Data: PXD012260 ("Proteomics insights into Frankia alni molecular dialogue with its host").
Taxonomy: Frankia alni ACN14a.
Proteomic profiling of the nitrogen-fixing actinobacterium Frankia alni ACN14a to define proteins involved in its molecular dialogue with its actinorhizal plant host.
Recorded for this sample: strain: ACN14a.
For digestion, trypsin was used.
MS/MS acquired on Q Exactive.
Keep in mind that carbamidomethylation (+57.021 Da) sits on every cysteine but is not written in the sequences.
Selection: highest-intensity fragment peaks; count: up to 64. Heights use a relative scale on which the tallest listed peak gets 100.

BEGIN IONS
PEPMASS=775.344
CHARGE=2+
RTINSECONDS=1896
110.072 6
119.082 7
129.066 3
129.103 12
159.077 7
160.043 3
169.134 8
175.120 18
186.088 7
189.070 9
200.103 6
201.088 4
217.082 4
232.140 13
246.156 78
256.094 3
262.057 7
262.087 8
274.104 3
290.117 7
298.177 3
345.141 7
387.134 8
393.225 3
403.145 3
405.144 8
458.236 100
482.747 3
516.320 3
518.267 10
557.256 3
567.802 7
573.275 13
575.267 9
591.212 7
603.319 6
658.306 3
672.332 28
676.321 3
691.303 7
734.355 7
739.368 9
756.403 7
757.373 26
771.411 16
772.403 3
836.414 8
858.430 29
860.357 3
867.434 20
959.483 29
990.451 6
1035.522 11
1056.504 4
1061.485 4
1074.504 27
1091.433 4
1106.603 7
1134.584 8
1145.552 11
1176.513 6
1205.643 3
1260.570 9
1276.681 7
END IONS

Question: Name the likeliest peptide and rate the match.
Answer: MGTDADTSVVDPDAR
Posterior probability: 99%

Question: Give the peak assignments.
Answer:
159.077: internal-GT
175.120: y1
189.070: b2
217.082: internal-TD
246.156: y2
256.094: internal-GTD-H2O
274.104: internal-GTD
290.117: b3
345.141: internal-GTDA
387.134: b4-H2O
403.145: internal-TDAD
405.144: b4
458.236: y4
573.275: y11^2
591.212: b6
672.332: y6
858.430: y8
959.483: y9
1056.504: y10-H2O
1074.504: y10
1145.552: y11
1260.570: y12
Further peaks fit a co-eluting peptide: TCLDAAEVSAADDGR/2 at m/z 775.84, with y2 232.140, b2 262.087, y7 691.303, y10 990.451, y11 1061.485, y12 1176.513